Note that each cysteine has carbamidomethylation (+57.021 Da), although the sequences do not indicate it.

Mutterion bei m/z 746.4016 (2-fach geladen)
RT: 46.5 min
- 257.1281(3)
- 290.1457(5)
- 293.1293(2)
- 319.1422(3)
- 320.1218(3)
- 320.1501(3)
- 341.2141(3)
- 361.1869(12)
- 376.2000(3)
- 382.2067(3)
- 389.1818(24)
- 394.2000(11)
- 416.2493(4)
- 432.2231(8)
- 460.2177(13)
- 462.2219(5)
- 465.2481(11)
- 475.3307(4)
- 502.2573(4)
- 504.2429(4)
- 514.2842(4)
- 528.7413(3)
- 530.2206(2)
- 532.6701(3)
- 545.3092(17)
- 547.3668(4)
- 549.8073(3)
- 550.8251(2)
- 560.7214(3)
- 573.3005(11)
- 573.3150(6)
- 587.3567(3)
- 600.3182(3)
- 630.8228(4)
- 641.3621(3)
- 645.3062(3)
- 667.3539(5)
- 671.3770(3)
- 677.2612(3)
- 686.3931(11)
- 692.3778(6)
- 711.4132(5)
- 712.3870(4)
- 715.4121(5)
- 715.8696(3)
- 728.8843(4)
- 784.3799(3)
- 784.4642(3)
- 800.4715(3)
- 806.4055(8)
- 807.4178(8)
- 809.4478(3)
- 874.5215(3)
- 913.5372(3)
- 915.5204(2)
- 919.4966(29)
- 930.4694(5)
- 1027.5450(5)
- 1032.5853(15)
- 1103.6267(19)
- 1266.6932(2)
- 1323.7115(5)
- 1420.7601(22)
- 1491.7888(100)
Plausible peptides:
  APGYAILNLNAGW(kyn)K 0.85
PTMs: oxidation to kynurenine on W13
Error: +0.3 ppm
Bond coverage: 9 of 13
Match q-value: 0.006
Protein's organism: Caulobacter vibrioides
Labelled peaks:
m/z 319.1422: int(AGW(kyn))
m/z 361.1869: a4
m/z 376.2000: y3-H2O
m/z 389.1818: b4
m/z 432.2231: a5
m/z 460.2177: b5
m/z 465.2481: y4
m/z 545.3092: a6
m/z 573.3005: b6
m/z 686.3931: b7
m/z 692.3778: y6
m/z 806.4055: y7
m/z 919.4966: y8
m/z 1027.5450: b10
m/z 1032.5853: y9
m/z 1103.6267: y10
m/z 1266.6932: y11
m/z 1323.7115: y12
m/z 1420.7601: y13
m/z 1491.7888: parent

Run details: Taxon: Caulobacter vibrioides NA1000. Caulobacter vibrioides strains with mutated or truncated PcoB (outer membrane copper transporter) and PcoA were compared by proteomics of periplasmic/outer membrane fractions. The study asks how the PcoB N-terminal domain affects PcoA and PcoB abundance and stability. Experimental condition: strain: NA1000; medium: PYE. Digestion was done with trypsin. Instrument of acquisition: timsTOF Pro.